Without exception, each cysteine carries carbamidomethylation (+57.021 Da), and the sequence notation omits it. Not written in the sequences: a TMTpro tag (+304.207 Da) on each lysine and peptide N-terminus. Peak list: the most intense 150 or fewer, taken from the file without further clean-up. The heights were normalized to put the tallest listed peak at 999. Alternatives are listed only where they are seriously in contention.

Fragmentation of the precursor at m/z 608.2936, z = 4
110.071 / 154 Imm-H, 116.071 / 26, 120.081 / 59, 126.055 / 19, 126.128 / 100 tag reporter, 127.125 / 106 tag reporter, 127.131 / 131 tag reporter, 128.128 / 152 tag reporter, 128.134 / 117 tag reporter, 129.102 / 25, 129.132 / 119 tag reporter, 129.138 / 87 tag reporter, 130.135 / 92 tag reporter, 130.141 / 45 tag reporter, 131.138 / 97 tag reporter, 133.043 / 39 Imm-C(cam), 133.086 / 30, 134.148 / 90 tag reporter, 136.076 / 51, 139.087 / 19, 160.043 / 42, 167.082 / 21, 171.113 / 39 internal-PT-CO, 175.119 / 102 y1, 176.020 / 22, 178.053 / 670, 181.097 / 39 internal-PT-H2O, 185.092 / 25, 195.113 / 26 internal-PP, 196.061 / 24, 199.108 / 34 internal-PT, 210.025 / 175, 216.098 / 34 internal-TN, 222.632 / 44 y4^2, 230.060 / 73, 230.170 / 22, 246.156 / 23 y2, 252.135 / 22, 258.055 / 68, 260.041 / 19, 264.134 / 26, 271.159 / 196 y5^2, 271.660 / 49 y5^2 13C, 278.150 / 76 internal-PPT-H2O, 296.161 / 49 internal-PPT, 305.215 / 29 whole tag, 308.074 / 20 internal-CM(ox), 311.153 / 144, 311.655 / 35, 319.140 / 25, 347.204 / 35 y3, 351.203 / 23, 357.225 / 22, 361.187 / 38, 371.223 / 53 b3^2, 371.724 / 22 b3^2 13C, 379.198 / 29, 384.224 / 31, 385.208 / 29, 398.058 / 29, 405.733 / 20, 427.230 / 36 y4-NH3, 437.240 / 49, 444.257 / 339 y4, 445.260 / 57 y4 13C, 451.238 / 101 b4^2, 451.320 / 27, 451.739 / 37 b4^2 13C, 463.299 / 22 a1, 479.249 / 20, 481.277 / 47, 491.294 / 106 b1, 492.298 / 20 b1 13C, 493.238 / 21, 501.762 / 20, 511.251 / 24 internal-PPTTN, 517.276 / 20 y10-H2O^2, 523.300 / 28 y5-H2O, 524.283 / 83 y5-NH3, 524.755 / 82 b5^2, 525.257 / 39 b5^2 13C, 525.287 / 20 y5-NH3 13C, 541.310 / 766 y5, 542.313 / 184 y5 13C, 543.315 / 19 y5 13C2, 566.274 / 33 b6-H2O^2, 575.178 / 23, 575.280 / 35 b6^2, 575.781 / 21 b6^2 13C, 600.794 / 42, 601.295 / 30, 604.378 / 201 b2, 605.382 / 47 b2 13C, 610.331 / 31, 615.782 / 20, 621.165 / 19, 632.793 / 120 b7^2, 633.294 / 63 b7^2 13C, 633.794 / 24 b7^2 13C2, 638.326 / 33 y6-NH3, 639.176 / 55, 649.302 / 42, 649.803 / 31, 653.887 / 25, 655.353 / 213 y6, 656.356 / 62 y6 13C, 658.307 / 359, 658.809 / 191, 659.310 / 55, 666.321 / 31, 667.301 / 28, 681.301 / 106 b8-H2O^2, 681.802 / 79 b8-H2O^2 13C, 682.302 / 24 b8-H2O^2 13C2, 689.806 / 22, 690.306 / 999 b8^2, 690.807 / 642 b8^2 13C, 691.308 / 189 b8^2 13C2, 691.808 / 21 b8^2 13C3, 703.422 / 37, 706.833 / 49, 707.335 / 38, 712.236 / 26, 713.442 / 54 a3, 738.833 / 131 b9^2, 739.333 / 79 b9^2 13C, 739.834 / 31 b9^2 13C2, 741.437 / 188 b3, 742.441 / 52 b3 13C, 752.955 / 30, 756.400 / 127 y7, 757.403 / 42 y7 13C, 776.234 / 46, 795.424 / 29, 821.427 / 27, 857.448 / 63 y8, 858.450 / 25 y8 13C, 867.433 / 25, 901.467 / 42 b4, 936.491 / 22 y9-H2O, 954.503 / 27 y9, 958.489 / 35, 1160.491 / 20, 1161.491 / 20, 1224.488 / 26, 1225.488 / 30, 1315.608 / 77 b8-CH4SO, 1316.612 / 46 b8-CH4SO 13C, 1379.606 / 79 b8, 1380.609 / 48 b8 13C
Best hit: WLHCM(ox)TDDPPTTNPPTAR (firm, 99%)
Theoretical neutral mass: 2429.1429 Da | Error: +1.0 ppm | Backbone bonds with an ion: 17 of 17 | Protein match: NADH dehydrogenase [ubiquinone] 1 alpha subcomplex subunit 12 (Ndufa12, Q7TMF3) | Taxon: Mus musculus | Precursor neutral mass: 2429.145 Da

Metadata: The study's record names Acyrthosiphon pisum and Mus musculus. Sample details: material: tissue membrane protein fraction (pooled TMT mix of six tissues); tmt channels: kidney, heart, brain, liver, brown adipose tissue, white adipose tissue (2 replicates each), tissue mixture; extract: SDC-ACE enriched de-palmitoylated peptides; method: TMTpro labelling, high pH RP fractionation, Orbitrap Exploris 480, HCD; fraction: high pH fraction 05. The protein sample was treated with trypsin for digestion. Fragmentation technique: HCD.